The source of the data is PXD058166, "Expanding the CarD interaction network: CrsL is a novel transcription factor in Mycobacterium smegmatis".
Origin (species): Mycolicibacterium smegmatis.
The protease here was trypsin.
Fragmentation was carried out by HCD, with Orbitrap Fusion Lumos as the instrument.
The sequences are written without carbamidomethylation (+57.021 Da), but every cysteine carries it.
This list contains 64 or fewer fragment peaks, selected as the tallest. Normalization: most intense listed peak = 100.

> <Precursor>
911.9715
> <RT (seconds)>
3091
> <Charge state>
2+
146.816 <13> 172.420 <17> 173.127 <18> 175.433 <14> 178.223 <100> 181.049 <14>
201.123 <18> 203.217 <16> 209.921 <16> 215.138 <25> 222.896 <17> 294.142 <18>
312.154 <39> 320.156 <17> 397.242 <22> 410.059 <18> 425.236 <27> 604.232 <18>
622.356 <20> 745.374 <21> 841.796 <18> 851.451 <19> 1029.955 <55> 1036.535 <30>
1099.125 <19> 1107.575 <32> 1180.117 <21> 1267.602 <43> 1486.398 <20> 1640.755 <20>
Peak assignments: 622.356 (y6); 851.451 (y9); 1036.535 (y11); 1107.575 (y12); 1267.602 (y13); 312.154 (b3-H2O); 425.236 (b4-H2O); 215.138 (a2); 320.156 (internal-ATF)
Match: EISILCANAGTATFGAVK [90%]
Chemical formula: C79H131N21O26S
Monoisotopic mass: 1821.9295 Da
Matched intensity: 34%
Bonds covered: 5 of 17
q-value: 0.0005
Taxon: Mycolicibacterium smegmatis
Precursor neutral mass: 1821.928 Da